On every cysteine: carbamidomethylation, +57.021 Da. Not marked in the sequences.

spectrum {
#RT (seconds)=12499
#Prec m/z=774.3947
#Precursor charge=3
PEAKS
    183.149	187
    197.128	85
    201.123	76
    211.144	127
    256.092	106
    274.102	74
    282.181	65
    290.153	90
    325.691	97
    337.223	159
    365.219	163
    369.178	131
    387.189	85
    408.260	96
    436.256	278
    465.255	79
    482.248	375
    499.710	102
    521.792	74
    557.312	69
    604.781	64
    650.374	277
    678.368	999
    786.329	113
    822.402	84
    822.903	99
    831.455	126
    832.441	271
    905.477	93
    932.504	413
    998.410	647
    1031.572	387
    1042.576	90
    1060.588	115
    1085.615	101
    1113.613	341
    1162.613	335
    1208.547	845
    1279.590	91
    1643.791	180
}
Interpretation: RGPGNPVPGPLAPLPDYMSEEK (confidence 90%)
Theoretical neutral mass: 2320.1522 Da; Error: +4.3 ppm; Bond coverage: 9 of 21; Organism: Homo sapiens; Measured neutral mass: 2320.162 Da
Marked peaks: {"183.149": "int(PL-CO)", "197.128": "int(PV)", "211.144": "int(PL)", "282.181": "int(PLA)", "290.153": "b6 2+", "365.219": "int(PGPL)", "387.189": "y3-H2O", "436.256": "int(PGPLA)", "465.255": "b10 2+", "482.248": "b5", "499.710": "y8 2+", "521.792": "b11 2+", "557.312": "b12 2+", "604.781": "y10 2+", "650.374": "a7", "678.368": "b7", "786.329": "y6", "822.402": "y15 2+", "822.903": "y15 2+ 13C", "832.441": "b9", "998.410": "y8", "1042.576": "b11", "1085.615": "a12", "1113.613": "b12", "1208.547": "y10", "1279.590": "y11", "1643.791": "y15"}

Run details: The sample material stems from Homo sapiens. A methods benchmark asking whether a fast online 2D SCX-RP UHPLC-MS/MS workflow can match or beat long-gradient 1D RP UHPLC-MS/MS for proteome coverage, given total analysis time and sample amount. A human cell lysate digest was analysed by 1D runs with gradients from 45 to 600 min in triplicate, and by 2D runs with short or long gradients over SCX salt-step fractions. Sample details: material: cell lysate tryptic digest; method: 1D RP UHPLC-MS/MS, 480 min gradient. The method of fragmentation was HCD.